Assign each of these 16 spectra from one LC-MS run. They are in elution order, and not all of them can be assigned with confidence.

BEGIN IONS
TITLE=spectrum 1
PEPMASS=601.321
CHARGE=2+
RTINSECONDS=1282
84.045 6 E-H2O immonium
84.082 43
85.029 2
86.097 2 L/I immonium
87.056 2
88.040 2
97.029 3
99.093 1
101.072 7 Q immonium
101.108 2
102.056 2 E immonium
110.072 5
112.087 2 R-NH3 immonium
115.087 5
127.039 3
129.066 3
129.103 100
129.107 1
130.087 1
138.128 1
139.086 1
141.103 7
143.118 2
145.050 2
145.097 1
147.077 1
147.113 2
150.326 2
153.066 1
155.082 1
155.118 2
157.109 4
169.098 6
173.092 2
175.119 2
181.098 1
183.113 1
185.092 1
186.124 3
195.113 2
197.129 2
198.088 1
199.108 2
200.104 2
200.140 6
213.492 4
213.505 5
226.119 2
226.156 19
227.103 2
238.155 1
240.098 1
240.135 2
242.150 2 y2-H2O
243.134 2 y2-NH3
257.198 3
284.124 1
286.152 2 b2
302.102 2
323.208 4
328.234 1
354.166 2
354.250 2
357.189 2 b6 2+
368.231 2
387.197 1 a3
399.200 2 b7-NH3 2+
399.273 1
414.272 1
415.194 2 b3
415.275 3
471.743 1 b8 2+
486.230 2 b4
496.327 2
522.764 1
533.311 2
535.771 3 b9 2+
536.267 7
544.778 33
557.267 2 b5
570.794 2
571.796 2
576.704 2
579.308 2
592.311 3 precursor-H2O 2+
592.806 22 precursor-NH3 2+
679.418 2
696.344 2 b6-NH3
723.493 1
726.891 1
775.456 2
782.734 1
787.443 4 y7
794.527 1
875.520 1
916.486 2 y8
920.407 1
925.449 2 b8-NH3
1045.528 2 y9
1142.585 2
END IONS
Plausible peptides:
- REEAARTQQL (highly likely)
Elemental formula: C48H84N18O18
Matched intensity: 17%
Protein: Ubiquinol-cytochrome-c reductase complex assembly factor 3 (UQCC3, Q6UW78)
Order not fixed by the main ion series: T7-Q8

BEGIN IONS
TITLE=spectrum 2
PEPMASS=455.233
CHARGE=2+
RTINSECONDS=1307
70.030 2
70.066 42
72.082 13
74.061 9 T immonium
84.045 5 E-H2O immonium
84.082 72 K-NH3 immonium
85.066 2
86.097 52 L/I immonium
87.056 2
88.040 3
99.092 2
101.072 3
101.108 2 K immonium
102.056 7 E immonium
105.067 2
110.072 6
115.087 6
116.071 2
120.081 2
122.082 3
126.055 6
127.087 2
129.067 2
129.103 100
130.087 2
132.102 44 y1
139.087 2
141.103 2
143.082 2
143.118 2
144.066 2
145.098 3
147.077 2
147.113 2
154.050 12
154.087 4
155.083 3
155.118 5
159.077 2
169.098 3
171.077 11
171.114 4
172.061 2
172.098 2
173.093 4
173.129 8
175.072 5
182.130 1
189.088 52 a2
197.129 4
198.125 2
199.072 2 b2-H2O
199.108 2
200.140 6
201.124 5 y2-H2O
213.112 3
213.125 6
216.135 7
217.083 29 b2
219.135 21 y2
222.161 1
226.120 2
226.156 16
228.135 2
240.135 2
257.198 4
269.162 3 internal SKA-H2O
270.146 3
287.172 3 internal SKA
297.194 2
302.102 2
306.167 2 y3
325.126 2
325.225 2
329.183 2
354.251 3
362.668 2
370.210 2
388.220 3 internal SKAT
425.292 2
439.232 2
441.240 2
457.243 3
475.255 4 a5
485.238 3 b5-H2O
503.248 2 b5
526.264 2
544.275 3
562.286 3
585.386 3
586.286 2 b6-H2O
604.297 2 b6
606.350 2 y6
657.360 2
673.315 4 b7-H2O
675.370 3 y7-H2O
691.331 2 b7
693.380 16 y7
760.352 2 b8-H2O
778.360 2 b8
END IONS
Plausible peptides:
- SESKATSSL (almost certain)
Elemental formula: C36H64N10O17
Matched intensity: 48%
Protein: Homeobox protein SIX4 (SIX4, Q9UIU6)
Order not fixed by the main ion series: S1-E2, K4-A5

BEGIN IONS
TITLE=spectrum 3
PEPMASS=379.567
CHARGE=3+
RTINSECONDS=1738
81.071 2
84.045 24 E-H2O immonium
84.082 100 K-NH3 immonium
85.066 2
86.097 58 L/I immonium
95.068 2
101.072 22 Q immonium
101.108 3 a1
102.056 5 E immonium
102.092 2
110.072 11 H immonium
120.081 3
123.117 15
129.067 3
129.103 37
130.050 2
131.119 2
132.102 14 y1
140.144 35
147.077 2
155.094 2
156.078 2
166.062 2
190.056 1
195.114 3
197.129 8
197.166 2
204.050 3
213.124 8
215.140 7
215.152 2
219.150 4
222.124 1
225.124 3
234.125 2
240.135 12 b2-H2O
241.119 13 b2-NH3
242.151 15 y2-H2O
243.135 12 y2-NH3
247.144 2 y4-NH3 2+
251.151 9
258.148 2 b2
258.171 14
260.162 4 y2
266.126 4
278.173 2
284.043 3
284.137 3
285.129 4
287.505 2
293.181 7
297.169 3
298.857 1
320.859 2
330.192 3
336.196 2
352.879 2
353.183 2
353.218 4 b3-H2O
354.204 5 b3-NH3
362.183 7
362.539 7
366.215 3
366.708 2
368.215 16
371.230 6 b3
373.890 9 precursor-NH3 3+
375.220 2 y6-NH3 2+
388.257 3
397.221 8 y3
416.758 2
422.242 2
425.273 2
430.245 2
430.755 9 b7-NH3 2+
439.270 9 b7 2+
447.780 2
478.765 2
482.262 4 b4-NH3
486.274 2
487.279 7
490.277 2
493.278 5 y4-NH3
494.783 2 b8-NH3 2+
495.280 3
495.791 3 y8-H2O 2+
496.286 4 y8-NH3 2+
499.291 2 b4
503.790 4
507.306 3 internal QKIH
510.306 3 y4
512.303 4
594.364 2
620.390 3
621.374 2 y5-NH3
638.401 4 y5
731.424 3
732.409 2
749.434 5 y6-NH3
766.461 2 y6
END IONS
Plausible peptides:
- KELQKIHQL (almost certain)
Elemental formula: C51H89N15O14
Matched intensity: 56%
Protein: A-kinase anchor protein 9 (AKAP9, Q99996)
Order not fixed by the main ion series: K1-E2

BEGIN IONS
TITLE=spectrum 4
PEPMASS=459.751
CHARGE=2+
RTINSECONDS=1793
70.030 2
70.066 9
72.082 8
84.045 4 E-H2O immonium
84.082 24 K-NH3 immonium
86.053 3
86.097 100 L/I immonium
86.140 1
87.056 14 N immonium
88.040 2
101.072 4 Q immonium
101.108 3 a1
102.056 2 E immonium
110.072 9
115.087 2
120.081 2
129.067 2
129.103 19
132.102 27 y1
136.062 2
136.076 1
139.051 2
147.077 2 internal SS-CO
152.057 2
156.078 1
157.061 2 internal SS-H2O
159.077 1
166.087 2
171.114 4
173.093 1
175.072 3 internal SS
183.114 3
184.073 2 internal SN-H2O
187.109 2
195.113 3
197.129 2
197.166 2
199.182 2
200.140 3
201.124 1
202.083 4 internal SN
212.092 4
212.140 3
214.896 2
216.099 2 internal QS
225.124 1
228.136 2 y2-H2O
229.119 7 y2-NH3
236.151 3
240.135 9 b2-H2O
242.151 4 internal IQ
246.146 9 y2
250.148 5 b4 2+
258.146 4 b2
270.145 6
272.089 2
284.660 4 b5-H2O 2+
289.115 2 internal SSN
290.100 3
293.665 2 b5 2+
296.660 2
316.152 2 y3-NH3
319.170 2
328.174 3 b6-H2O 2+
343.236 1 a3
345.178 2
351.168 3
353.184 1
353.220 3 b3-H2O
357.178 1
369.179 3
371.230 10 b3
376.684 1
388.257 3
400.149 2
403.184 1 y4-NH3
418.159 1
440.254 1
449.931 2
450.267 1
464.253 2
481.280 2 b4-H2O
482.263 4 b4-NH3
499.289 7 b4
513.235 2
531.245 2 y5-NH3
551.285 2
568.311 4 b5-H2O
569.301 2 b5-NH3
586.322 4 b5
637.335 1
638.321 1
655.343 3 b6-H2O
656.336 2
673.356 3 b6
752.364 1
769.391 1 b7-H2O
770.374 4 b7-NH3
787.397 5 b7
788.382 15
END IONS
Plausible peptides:
- KEIQSSNL (almost certain)
Elemental formula: C38H67N11O15
Matched intensity: 64%
Protein: Huntingtin-interacting protein K (HYPK, Q9NX55)
Order not fixed by the main ion series: K1-E2

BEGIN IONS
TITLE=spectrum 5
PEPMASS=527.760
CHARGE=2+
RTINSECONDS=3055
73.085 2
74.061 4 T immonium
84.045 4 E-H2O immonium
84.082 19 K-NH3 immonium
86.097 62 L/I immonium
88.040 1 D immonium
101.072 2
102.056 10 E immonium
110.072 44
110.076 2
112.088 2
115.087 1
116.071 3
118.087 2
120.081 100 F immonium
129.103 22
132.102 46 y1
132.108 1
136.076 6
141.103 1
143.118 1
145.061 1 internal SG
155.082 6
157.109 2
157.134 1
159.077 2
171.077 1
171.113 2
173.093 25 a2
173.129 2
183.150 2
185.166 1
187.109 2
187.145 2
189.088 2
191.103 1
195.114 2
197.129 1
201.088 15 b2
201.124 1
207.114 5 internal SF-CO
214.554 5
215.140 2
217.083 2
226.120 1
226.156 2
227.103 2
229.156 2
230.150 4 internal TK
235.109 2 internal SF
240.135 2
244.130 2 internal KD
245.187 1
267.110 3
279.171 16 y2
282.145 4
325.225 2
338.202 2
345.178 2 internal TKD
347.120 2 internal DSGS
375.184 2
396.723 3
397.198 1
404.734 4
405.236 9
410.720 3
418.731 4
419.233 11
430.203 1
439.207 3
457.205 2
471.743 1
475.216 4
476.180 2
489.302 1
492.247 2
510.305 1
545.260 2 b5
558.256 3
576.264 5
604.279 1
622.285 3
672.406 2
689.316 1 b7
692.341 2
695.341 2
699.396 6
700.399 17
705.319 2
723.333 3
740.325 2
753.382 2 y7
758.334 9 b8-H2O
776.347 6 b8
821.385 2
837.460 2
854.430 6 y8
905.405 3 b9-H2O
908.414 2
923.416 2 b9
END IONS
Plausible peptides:
- AETKDSGSFL (almost certain)
Elemental formula: C45H71N11O18
Matched intensity: 58%
Protein: Divergent protein kinase domain 2A (DIPK2A, Q8NDZ4)
Order not fixed by the main ion series: A1-E2, K4-D5, S6-G7

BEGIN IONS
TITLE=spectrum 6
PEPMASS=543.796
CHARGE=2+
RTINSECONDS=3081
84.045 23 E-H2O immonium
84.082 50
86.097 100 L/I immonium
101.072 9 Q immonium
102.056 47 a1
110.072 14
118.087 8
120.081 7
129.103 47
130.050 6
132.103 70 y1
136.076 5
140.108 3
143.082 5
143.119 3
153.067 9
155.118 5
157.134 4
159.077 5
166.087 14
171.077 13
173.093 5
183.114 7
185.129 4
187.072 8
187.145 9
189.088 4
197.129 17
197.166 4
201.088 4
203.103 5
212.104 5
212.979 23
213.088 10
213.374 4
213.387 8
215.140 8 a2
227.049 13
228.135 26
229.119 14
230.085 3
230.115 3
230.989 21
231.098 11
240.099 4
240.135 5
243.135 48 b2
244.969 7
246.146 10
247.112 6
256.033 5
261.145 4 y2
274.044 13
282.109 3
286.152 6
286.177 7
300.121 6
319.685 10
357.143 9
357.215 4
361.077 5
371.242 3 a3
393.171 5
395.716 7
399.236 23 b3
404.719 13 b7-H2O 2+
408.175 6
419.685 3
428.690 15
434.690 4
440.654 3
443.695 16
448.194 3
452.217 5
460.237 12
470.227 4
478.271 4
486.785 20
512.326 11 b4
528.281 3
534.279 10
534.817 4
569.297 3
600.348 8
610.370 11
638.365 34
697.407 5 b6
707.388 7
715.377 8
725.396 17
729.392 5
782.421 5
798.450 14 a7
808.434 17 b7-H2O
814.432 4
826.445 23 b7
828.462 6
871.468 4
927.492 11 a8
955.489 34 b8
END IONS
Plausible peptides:
- ELRIQGEEI (highly likely)
Elemental formula: C46H79N13O17
Matched intensity: 38%
Protein: Basement membrane-specific heparan sulfate proteoglycan core protein (HSPG2, P98160)
Order not fixed by the main ion series: E1-L2, Q5-G6

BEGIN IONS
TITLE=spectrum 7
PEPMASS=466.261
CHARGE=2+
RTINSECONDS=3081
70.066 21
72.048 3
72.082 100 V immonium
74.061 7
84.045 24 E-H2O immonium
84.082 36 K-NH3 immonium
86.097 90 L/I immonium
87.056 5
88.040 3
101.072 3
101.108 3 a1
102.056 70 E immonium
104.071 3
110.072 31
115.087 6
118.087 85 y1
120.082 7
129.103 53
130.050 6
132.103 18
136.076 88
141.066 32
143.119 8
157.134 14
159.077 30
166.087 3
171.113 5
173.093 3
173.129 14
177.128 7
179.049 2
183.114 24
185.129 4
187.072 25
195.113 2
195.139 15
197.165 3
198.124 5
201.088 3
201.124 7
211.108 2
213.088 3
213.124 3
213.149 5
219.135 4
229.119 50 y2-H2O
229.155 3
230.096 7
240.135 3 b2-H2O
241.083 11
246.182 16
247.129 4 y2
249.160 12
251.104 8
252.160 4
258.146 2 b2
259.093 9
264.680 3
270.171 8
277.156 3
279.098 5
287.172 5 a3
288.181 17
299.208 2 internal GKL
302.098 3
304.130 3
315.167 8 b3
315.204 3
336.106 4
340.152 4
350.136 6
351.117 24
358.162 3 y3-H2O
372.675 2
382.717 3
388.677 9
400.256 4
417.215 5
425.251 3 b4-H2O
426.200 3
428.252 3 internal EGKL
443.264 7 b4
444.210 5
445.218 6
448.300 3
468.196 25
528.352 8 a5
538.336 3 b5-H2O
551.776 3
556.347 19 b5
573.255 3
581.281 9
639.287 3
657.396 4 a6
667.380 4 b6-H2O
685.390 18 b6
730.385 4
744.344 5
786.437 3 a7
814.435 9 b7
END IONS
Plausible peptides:
- KEGKLEEV (more likely than not)
- KSQVLEEV (less likely)

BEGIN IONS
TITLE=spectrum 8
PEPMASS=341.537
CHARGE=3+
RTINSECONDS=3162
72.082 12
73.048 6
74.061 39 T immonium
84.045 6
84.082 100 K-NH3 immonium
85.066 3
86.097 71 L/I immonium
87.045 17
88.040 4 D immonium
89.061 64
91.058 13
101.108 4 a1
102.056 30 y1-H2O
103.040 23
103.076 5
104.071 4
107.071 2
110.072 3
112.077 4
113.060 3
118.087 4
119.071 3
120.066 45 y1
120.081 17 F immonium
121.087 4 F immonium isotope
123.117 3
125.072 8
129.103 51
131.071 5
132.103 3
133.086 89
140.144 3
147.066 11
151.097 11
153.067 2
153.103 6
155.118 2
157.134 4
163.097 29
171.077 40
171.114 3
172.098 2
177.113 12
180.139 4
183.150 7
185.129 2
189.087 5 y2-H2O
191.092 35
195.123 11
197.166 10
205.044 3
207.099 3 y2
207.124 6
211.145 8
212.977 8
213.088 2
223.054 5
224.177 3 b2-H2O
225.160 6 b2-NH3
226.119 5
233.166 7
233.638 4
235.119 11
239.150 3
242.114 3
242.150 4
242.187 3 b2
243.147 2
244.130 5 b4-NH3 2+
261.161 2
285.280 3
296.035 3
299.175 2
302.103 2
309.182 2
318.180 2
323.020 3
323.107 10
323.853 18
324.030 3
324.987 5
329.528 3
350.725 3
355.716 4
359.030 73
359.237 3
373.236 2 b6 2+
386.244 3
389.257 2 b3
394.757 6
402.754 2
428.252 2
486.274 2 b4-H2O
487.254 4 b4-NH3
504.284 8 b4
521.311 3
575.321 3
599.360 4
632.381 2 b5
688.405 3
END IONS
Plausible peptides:
- KLFDKIAST (almost certain)
Elemental formula: C47H79N11O14
Matched intensity: 32%
Protein: Phosphatidylinositol 4-phosphate 3-kinase C2 domain-containing subunit alpha (PIK3C2A, O00443)
Order not fixed by the main ion series: K1-L2

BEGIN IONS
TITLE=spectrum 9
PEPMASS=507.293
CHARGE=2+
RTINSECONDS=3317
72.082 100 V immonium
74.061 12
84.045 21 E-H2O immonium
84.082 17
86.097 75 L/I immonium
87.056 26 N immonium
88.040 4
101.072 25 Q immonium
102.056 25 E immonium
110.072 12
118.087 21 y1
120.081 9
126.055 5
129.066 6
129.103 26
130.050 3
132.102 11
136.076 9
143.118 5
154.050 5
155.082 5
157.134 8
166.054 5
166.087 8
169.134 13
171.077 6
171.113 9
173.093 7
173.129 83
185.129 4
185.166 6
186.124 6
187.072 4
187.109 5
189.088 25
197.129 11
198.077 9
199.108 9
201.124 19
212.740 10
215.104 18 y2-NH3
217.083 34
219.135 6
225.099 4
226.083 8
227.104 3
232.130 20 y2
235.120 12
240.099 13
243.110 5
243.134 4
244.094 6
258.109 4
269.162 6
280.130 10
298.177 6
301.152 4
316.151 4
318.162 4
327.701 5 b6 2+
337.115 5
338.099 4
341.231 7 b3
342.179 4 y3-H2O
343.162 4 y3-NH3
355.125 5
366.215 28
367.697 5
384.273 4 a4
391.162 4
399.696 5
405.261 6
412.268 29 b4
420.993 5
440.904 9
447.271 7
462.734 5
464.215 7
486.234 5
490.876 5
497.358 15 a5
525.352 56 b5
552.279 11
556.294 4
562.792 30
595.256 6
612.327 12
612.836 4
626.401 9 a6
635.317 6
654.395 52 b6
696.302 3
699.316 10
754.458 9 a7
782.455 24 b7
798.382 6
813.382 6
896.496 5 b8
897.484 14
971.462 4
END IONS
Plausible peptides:
- RLAALEQNV (almost certain)
Elemental formula: C43H76N14O14
Matched intensity: 43%
Protein: Bromodomain adjacent to zinc finger domain protein 2A (BAZ2A, Q9UIF9)
Order not fixed by the main ion series: R1-A3
Likely interfering peptide: SEVM(ox)GEPHL/2 at m/z 507.74, with 132.102 -> y1, 217.083 -> b2, 269.162 -> y2, 316.151 -> b3, 366.215 -> y3, 552.279 -> y5, 699.316 -> y6, 798.382 -> y7

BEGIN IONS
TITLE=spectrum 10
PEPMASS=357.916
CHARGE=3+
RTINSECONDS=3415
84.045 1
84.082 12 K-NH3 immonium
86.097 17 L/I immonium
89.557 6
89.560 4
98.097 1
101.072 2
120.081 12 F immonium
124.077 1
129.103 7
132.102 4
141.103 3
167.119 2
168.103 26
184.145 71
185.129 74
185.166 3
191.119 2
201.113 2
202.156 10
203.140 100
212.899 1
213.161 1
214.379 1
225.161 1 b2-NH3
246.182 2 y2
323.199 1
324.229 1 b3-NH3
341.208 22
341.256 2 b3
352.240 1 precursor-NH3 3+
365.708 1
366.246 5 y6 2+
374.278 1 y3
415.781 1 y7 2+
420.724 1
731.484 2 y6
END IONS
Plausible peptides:
- KLVPFLKKV (highly likely)
Elemental formula: C54H94N12O10
Matched intensity: 15%
Order not fixed by the main ion series: K1-L2, P4-L6, K8-V9

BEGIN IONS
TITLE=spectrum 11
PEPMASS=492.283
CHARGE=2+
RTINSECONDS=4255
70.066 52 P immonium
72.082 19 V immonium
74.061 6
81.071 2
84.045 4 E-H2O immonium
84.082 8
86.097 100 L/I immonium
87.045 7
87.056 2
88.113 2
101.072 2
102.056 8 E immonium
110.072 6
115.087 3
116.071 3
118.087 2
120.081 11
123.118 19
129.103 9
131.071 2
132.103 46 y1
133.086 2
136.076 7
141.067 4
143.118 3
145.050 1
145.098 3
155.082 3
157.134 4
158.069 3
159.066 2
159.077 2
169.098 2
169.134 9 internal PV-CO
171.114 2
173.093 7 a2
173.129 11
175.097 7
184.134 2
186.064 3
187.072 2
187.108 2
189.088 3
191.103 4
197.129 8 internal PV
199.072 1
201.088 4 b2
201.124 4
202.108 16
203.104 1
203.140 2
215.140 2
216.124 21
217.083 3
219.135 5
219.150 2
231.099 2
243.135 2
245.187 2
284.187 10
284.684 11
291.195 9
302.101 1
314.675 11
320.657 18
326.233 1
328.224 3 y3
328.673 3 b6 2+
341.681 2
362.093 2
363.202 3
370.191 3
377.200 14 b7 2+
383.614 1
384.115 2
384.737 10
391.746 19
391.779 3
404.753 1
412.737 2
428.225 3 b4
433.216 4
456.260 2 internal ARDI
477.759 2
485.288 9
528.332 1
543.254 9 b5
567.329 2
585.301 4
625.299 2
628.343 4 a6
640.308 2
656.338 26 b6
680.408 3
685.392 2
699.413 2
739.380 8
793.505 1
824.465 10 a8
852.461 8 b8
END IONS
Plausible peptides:
- AEARDIPVL (highly likely)
Elemental formula: C43H74N12O14
Matched intensity: 48%
Protein: rRNA methyltransferase 1, mitochondrial (MRM1, Q6IN84)
Order not fixed by the main ion series: A1-E2, A3-R4

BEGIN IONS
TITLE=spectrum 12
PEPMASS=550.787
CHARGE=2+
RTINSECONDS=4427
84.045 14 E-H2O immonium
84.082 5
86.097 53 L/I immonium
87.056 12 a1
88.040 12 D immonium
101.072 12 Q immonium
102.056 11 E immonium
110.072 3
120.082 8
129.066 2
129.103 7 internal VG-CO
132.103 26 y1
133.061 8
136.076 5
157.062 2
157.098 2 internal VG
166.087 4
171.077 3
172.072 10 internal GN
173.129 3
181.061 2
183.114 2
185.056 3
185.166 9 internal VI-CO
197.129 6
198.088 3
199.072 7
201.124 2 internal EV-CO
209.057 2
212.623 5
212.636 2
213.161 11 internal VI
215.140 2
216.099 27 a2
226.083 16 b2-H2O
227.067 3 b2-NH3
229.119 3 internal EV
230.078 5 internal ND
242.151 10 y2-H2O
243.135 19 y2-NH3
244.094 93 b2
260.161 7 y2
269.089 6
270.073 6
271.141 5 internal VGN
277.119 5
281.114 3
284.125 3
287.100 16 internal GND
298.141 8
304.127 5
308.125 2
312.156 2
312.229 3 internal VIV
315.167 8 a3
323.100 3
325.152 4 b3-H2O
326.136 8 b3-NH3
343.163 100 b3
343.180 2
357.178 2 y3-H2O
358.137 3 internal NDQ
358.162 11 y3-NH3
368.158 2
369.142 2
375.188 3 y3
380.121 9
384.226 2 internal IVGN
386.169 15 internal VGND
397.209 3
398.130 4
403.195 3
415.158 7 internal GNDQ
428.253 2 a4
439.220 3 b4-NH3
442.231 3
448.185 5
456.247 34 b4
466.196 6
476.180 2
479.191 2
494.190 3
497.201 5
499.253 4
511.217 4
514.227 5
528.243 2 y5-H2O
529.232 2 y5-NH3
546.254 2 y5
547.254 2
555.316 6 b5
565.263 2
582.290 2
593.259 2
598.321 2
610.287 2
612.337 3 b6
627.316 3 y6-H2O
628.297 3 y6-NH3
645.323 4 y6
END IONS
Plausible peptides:
- NEVIVGNDQL (almost certain)
Elemental formula: C46H77N13O18
Matched intensity: 75%
Protein: Translation initiation factor eIF2B subunit gamma (EIF2B3, Q9NR50)
Order not fixed by the main ion series: N1-E2

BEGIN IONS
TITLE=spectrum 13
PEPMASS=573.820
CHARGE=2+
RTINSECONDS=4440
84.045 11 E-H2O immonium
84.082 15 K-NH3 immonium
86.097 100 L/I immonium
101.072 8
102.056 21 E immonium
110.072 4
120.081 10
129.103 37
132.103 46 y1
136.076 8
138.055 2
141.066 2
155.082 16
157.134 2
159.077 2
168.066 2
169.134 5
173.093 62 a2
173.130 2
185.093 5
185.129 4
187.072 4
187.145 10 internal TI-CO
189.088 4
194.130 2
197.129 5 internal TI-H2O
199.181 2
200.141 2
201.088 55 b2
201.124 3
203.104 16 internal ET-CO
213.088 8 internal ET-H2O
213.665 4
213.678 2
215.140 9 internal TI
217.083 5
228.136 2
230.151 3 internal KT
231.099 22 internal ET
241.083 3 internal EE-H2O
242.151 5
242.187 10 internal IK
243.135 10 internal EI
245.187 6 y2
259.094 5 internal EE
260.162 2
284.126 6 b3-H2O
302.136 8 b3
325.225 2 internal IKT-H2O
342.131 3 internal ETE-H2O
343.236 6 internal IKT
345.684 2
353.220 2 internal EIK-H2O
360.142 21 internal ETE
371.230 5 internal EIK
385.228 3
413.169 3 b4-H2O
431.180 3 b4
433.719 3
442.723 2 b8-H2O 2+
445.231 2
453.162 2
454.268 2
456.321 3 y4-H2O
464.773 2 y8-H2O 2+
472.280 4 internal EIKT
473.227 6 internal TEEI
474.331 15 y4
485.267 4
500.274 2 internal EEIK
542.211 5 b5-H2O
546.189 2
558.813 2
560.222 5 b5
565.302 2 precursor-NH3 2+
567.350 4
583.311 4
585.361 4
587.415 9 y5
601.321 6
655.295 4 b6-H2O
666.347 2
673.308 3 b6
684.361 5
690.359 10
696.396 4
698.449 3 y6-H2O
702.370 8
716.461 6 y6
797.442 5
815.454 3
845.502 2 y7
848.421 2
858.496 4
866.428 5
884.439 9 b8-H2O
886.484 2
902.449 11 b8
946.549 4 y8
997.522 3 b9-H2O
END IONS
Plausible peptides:
- AETEEIKTIL (almost certain)
Elemental formula: C50H87N11O19
Matched intensity: 71%
Protein: Phosphorylase b kinase regulatory subunit alpha, skeletal muscle isoform (PHKA1, P46020)
Order not fixed by the main ion series: A1-E2, K7-T8

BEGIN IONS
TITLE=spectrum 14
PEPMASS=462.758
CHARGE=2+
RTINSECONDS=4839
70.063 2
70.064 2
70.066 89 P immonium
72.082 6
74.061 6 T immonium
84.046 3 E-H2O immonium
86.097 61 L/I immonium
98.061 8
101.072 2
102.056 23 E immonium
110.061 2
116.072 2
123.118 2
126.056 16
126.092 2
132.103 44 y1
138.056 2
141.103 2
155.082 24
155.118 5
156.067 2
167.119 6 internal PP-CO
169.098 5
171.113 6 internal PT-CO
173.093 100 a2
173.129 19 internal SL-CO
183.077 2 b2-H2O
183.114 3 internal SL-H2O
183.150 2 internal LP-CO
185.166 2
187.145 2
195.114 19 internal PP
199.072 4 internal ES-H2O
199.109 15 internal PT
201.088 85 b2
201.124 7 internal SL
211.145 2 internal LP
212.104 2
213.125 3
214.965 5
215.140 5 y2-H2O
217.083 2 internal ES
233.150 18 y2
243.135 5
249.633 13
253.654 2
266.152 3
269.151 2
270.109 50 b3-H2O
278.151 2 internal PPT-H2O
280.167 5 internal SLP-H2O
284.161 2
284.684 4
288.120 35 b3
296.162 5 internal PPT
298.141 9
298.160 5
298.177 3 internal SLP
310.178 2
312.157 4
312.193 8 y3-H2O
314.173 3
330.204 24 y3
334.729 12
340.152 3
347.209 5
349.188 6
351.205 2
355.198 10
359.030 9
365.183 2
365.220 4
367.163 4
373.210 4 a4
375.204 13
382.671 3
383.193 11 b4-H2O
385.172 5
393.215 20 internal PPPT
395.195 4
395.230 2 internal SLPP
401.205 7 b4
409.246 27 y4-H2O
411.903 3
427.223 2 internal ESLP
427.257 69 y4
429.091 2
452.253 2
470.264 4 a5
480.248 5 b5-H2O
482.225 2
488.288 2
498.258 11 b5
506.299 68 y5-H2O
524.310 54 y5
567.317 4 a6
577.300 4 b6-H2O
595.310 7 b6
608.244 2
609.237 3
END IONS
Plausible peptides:
- AESLPPPTL (almost certain)
Elemental formula: C42H69N9O14
Matched intensity: 79%
Protein: Peroxisomal biogenesis factor 39 (PEX39, Q5I0X4)
Order not fixed by the main ion series: A1-E2

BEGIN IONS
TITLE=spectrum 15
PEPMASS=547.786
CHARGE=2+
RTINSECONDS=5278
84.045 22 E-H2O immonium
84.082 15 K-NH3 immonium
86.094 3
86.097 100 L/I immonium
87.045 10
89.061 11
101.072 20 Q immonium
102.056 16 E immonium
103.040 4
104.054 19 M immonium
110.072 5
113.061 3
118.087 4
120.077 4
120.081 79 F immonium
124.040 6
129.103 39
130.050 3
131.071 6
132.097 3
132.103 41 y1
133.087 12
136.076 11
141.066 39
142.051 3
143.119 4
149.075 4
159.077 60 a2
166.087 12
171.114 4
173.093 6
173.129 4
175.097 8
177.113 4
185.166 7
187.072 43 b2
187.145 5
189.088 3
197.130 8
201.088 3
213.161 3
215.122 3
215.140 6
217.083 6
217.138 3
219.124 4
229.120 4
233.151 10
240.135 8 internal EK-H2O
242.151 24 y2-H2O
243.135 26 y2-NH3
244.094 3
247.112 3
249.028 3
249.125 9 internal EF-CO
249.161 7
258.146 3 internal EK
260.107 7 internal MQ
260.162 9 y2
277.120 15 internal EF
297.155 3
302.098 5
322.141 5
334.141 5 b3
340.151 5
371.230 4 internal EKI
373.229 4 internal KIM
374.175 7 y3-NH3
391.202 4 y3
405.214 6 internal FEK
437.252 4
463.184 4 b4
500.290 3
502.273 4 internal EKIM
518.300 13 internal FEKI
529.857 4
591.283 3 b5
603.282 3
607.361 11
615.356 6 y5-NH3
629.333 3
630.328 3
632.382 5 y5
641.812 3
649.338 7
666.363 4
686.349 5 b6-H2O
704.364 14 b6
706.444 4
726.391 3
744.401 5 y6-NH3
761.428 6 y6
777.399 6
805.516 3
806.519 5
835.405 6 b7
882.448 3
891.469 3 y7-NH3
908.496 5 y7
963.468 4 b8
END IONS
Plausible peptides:
- GEFEKIMQL (almost certain)
Elemental formula: C49H79N11O15S
Matched intensity: 62%
Protein: Deoxyribonuclease TATDN3 (TATDN3, Q17R31)
Order not fixed by the main ion series: G1-E2

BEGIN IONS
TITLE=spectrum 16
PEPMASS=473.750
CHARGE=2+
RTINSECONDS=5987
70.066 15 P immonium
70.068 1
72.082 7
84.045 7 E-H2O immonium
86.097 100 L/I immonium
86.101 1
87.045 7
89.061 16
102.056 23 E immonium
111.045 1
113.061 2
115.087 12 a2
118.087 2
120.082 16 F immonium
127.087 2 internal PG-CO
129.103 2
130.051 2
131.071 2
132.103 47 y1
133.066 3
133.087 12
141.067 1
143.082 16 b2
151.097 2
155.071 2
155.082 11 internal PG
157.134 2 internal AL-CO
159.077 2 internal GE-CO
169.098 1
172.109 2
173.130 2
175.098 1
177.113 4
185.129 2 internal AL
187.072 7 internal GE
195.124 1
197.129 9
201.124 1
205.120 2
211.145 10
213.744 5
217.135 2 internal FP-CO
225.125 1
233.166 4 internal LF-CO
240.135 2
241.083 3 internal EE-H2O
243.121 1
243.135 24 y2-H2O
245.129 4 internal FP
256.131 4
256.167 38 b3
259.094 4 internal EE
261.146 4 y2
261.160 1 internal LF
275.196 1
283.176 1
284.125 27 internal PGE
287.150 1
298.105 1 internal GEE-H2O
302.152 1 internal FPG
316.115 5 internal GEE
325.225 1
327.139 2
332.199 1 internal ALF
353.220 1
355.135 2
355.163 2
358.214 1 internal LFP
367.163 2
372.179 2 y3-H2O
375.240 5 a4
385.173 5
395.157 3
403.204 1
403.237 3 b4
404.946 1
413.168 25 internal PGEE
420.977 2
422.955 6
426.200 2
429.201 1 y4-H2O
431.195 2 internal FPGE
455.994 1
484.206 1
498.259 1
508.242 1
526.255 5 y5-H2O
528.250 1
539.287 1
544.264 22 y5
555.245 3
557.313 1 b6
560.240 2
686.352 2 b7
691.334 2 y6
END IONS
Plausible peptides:
- AALFPGEEL (almost certain)
Elemental formula: C44H67N9O14
Matched intensity: 75%
Protein: Krueppel-like factor 5 (KLF5, Q13887)
Order not fixed by the main ion series: P5-G6

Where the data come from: This one is from Homo sapiens. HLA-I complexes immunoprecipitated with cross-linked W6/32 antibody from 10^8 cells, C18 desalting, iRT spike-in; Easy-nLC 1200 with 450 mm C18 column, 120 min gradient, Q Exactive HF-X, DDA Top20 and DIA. Sample details: strain: HAP1; material: cultured cells; extract: HLA class I immunopeptides (W6/32 immunoprecipitation). Prep note: protease digestion skipped. The experiment used HCD for fragmentation.